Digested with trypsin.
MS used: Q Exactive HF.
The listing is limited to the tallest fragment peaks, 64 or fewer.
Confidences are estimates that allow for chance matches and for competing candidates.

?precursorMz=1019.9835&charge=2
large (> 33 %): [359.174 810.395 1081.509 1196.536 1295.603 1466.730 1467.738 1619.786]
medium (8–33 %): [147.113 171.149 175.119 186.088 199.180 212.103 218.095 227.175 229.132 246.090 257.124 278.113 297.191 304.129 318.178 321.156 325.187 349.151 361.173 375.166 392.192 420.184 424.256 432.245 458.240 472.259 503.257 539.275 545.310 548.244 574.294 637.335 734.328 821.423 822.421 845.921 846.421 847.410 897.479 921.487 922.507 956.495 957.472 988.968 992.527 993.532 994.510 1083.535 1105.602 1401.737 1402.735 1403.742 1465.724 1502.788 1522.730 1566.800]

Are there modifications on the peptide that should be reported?
Yes (carbamidomethylation on C15).

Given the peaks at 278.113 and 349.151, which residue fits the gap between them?
Observed 71.038, residue mass 71.037, matched to alanine (A).

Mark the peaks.
  175.119 y1
  503.257 y5
  574.294 y6
  734.328 y7
  847.410 y8
  1081.509 y10
  1196.536 y11
  1295.603 y12
  1522.730 y15
  1619.786 y16
  810.395 y16(2+)
  845.921 y17(2+)
  278.113 b3
  349.151 b4
  420.184 b5
  229.132 y2-17
  321.156 a4
  392.192 a5
  186.088 int. GGA
  212.103 int. PGG
  257.124 int. GGAA
  325.187 int. PGGI
  424.256 int. PGGIV
  846.421 y17(2+) 13C

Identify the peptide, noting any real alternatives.
YGGAAPGGIVDSFLC[+57.0215]AGEAAR (confidence 0.99)
Probably mixed in: NMIIVPEM[+15.9949]VGSIVGVYNGK/2 at m/z 1018.53, with y1 147.113, b2 246.090, y3 318.178, b3 359.174, b4 472.259, y6 637.335, y10 993.532